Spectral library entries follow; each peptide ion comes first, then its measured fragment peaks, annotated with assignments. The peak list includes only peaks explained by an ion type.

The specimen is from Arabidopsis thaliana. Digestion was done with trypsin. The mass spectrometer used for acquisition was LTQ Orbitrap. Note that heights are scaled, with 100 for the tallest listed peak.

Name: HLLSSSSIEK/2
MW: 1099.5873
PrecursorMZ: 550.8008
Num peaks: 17
110.071 28 immonium H
129.102 7 y1-18
130.086 7 y1-17
147.112 12 y1
223.155 45 a2
251.150 74 b2
258.143 7 y2-18
276.154 8 y2
346.223 13 b3-18
364.232 10 b3
650.334 7 y6
694.351 7 b7-18
712.362 12 b7
737.367 22 y7
825.450 8 b8
850.451 100 y8
963.534 29 y9
Match confidence: 0.99